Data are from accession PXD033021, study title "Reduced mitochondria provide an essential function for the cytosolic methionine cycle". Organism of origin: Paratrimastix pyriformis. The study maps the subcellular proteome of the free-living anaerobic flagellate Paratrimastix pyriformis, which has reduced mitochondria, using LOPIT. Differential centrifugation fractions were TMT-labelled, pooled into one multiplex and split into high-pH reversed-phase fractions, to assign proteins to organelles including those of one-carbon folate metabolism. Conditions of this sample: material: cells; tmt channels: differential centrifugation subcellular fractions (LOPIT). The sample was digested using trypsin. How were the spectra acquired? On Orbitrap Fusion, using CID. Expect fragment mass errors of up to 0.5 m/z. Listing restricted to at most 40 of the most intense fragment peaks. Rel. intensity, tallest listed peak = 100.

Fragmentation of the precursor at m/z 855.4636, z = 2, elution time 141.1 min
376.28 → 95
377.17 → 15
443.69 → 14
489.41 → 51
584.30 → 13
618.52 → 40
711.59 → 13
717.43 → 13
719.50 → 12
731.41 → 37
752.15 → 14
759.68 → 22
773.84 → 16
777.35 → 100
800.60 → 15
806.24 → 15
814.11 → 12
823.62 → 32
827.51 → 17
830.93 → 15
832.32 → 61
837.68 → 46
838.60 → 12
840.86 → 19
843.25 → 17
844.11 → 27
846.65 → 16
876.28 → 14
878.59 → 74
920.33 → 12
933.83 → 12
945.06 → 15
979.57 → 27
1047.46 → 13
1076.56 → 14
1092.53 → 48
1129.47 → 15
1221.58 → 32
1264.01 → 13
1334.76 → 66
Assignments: y1 at 376.28, y1 M+1 at 377.17, y2 at 489.41, y3 at 618.52, b7 at 719.50, y4 at 731.41, b8 at 832.32, parent-H2O²⁺ at 846.65, y5 at 878.59, b9 at 979.57, b10 at 1092.53, b11 at 1221.58, y9 at 1264.01, b12 at 1334.76
Leading candidate: [Acetyl]-STSESGQIFLELK[TMT6plex], 99%
PTMs: acetylation on the N-terminus and a TMT 6/10/11-plex tag on K13 | Calculated mass: 1708.9086 Da | Matched intensity: 53% | Bonds covered: 7 of 12 | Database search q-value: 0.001 | Species: Paratrimastix pyriformis | Precursor neutral mass: 1708.913 Da | Residues the ladder does not order: S1-E4, S5-Q7